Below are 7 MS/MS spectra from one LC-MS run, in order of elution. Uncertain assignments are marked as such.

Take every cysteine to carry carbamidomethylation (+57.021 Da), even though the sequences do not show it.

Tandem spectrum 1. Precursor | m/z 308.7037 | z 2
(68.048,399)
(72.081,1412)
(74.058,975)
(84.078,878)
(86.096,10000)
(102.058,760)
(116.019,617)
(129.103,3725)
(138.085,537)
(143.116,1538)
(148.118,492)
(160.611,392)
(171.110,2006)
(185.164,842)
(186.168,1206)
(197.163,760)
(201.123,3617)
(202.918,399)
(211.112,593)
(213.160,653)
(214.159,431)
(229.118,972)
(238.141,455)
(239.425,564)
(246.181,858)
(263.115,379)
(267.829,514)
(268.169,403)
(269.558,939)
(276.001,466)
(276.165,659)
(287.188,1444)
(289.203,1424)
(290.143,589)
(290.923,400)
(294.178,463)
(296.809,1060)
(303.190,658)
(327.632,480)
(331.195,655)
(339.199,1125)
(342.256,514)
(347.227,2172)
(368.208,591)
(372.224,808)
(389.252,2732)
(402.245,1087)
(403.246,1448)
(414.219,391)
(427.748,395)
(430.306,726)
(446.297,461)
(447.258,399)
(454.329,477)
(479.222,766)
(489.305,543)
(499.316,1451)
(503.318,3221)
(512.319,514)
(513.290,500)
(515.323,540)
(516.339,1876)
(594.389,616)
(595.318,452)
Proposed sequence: unknown

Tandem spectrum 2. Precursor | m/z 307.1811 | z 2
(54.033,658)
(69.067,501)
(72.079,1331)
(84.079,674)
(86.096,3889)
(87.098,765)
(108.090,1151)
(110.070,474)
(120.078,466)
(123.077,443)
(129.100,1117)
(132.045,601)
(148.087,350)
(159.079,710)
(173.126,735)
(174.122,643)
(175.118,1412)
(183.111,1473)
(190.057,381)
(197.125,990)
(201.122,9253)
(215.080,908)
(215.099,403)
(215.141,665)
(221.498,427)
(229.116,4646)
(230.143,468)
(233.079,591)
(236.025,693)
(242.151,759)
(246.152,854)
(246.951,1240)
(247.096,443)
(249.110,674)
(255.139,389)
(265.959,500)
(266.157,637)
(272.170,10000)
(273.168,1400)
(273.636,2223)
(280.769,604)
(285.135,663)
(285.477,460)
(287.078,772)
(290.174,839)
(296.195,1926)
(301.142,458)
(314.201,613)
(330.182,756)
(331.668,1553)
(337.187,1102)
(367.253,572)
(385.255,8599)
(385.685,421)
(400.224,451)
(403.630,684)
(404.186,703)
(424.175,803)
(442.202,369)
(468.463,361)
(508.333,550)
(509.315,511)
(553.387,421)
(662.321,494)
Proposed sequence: not identified

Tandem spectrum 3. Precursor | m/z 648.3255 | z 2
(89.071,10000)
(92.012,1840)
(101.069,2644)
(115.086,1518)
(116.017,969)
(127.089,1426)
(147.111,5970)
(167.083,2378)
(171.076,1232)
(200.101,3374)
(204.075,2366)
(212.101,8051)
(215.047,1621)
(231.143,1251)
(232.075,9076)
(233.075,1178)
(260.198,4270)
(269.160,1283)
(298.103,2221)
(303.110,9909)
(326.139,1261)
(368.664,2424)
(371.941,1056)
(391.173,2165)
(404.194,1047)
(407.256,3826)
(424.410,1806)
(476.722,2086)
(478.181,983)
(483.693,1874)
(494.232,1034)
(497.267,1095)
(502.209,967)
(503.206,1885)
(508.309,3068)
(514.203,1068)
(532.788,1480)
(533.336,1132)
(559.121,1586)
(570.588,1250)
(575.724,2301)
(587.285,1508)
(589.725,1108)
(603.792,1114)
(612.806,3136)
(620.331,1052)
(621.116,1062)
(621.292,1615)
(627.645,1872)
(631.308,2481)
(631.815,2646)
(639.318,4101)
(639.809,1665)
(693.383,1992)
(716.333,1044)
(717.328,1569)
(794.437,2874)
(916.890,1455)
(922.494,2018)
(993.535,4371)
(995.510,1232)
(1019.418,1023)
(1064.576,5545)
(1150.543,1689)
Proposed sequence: no peptide assigned

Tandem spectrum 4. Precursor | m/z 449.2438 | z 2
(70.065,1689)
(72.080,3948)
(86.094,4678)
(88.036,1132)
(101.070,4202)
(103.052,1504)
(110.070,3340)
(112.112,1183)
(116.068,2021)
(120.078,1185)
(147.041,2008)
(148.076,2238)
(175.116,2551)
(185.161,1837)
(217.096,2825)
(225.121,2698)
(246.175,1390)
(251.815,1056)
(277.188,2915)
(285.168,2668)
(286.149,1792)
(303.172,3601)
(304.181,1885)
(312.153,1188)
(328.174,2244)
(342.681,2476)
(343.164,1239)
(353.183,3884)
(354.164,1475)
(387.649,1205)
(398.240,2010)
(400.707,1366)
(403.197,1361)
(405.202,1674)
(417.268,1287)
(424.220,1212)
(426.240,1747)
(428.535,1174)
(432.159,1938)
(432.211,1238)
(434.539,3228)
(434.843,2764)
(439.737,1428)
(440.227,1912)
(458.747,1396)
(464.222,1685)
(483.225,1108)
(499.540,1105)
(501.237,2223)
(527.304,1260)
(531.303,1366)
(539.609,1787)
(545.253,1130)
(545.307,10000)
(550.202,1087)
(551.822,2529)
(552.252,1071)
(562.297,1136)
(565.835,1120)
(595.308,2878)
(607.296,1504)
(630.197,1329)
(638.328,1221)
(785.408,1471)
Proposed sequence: unassigned

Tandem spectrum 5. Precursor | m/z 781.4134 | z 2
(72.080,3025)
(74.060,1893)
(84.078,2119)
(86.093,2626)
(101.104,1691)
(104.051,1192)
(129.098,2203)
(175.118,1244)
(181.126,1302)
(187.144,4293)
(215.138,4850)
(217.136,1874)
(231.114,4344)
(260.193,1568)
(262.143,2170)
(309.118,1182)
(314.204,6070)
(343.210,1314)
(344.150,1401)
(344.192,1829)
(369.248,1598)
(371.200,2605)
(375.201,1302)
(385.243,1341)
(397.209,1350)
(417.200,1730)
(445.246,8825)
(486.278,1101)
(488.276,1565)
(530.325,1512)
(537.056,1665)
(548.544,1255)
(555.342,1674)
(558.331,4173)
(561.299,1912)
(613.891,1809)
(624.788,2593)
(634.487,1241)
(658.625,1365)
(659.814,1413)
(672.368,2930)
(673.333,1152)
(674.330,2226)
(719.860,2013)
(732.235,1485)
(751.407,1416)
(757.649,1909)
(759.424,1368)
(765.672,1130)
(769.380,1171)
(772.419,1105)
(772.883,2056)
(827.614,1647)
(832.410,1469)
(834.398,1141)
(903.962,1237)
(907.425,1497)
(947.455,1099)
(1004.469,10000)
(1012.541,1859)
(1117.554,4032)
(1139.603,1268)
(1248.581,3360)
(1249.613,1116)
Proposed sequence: unknown

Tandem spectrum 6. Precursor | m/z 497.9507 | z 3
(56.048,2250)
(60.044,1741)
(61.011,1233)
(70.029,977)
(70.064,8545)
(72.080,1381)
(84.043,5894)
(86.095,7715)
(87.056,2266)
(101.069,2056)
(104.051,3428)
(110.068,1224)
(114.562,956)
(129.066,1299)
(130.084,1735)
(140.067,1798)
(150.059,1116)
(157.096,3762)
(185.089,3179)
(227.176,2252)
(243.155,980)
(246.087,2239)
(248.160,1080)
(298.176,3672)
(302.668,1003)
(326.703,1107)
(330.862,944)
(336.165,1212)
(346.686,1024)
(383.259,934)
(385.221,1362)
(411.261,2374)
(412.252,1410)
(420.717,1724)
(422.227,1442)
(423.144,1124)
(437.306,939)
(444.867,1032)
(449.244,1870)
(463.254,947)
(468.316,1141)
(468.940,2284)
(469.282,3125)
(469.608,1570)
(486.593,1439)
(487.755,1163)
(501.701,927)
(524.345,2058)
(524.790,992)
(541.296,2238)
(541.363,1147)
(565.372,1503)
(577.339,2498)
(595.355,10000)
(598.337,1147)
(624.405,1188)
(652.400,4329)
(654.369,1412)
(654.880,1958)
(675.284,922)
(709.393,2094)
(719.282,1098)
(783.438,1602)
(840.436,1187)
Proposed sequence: not identified

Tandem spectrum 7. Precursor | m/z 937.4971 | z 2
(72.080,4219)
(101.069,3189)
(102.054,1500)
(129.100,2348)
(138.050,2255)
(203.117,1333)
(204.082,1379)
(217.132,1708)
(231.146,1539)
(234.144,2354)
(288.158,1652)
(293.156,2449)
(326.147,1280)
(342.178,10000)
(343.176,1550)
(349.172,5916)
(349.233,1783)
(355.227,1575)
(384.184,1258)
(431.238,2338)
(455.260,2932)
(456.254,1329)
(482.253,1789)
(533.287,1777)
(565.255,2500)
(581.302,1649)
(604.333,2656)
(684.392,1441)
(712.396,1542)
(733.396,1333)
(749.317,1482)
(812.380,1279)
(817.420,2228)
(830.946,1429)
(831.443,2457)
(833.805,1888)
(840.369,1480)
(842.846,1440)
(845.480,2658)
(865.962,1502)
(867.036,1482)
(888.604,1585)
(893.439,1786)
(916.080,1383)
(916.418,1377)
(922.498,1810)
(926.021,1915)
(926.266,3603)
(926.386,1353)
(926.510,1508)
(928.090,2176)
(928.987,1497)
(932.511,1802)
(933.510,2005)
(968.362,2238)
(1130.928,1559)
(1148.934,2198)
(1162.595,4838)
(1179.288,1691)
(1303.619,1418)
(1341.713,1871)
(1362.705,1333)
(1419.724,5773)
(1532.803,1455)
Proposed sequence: unknown

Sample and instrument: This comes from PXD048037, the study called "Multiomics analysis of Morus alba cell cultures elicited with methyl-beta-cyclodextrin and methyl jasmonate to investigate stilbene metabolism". The biological material was derived from Morus alba. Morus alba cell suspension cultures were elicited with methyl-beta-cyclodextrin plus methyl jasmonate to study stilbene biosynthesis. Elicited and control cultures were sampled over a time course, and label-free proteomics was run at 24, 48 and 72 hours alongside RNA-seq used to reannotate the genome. Conditions of this sample: material: suspension culture cells; extract: total protein, phenol extraction, tryptic digest. Digestion protease: trypsin. Tandem mass spectra were obtained on 6550 iFunnel Q-TOF LC/MS by means of CID fragmentation.